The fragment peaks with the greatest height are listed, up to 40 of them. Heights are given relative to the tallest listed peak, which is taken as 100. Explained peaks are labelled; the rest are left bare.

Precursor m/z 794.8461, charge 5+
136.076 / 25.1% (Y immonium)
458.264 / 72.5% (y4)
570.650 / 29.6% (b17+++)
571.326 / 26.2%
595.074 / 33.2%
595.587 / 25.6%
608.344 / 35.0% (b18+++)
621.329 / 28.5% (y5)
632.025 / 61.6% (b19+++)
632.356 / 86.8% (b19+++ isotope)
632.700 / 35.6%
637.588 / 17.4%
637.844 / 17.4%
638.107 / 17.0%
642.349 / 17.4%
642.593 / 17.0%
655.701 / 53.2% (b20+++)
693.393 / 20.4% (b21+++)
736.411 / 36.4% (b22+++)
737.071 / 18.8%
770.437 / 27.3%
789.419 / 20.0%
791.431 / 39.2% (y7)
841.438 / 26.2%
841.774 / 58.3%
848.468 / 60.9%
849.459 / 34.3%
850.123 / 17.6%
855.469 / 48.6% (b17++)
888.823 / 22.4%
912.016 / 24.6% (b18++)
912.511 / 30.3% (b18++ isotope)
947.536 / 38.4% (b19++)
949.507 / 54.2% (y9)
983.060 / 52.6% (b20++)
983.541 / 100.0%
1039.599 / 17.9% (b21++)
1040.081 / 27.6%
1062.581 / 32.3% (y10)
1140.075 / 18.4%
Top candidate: RTADKAVILGGDRADVALAALETSTSVLILTGGLYPDVK
How sure: high
Lower-ranked matches: none
Mass error: +3.9 ppm; Bond coverage: 11 of 38; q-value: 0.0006; From protein: DRTGG domain-containing protein (SAMN02745219_01242, A0A1M6EMC6); Protein positions: 249-287; Residues whose order the peaks leave open: R1-A17, T23-I29, T31-G32, G33-L34, P36-K39

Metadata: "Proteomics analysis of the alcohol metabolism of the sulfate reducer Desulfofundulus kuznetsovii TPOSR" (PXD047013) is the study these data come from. Sampled organism(s): Desulfofundulus sp. TPOSR. Conditions of this sample: strain: TPOSR (DSM 110707); genome: GCF_011393055.1; material: cells; treatment: lactate (20 mM) as electron donor; time: mid-exponential phase. The protease used was trypsin. Fragmentation was carried out by HCD, with Orbitrap Exploris 480 as the instrument.